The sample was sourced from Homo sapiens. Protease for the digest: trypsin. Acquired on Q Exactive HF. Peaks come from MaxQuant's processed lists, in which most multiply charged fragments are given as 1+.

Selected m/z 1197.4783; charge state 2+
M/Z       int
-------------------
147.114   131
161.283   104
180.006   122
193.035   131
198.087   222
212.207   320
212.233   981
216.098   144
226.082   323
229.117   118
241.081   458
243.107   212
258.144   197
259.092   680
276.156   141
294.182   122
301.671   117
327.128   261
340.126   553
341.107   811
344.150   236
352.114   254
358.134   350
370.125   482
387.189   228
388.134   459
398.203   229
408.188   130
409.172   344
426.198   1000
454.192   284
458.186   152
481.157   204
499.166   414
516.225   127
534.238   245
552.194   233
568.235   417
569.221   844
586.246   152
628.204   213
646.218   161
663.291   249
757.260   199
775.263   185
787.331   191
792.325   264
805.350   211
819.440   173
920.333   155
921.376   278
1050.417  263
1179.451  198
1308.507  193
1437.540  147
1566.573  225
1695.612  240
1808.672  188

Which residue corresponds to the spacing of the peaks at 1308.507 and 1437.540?
It works out to 129.033, which fits glutamate (E) (residue mass 129.043).

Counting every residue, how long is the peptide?
Its length is 19 residues.

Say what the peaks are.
{"y1 +K": 147.11, "y2 +E": 276.16, "y4 +EE": 534.24, "y5 +E": 663.29, "y6 +E": 792.33, "y7 +E": 921.38, "y8 +E": 1050.42, "y9 +E": 1179.45, "y10 +E": 1308.51, "y11 +E": 1437.54, "y12 +E": 1566.57, "y13 +E": 1695.61, "y14 +I": 1808.67, "b2 +QN": 243.11, "b3 +D": 358.13, "b5 +LD": 586.25, "y2-H2O": 258.14, "y3-H2O": 387.19, "y4-H2O": 516.23, "b2-NH3": 226.08, "b3-H2O": 340.13, "b3-NH3": 341.11, "b4-NH3": 454.19, "b5-H2O": 568.24, "b5-NH3": 569.22, "int DL": 229.12, "int EE-H2O": 241.08, "int EE": 259.09, "int EEE-H2O": 370.13, "int EEE": 388.13, "int NDLD": 458.19}

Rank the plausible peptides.
QNDLDIEEEEEEEEEEEEK
Confidence: high, 99%

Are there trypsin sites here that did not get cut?
Zero missed sites.

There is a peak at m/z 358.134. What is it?
m/z: 358.134 | Ion: b3 | Description: the first 3 residues (QND), charge 1+